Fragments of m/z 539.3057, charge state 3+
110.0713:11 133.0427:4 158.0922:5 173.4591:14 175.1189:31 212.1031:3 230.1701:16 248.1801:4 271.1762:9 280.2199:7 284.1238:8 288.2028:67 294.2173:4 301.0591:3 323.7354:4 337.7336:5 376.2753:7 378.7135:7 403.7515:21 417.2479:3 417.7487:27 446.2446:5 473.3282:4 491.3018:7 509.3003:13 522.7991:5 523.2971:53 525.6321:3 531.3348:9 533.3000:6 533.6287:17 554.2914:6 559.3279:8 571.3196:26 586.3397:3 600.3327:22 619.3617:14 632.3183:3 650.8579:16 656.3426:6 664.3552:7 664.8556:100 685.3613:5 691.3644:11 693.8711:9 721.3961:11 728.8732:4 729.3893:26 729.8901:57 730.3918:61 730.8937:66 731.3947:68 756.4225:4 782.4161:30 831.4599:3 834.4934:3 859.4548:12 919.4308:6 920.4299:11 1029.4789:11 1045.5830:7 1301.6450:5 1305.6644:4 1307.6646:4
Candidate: (tmt)-K(tmt)SC(cam)PNPGEIR (prob. 99%)
Formula: C63[13C]8H120N18[15N]2O20S
Theoretical neutral mass: 1614.8918 Da
Precursor error: +2.2 ppm
Explained intensity: 48%
Bond coverage: 8 of 9
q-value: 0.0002
Taxon: Homo sapiens
Measured neutral mass: 1614.895 Da
Residues the ladder does not order: P6-G7
Fragment annotation: C(cam) immonium = 133.0427, y1-NH3 = 158.0922, y1 = 175.1189, int(PN) = 212.1031, tag ion = 230.1701, y2-NH3 = 271.1762, int(PGE) = 284.1238, y2 = 288.2028, b1^2 = 294.2173, b2^2 = 337.7336, y3 = 417.2479, b3^2 = 417.7487, b5^2 = 523.2971, precursor-H2O^3 = 533.3000, precursor-NH3^3 = 533.6287, y5-NH3 = 554.2914, y5 = 571.3196, b7^2 = 600.3327, b8-NH3^2 = 656.3426, b8^2 = 664.8556, y6 = 685.3613, b9^2 = 721.3961, y7 = 782.4161, b3 = 834.4934, y9 = 1029.4789, b5 = 1045.5830

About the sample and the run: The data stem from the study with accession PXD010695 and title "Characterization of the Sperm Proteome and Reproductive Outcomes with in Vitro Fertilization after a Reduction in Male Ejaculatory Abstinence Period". Source species: Homo sapiens. Sample conditions: material: sperm from semen; clinical group: normal. The proteins underwent trypsin digestion. Spectra from Orbitrap Fusion, fragmentation method HCD.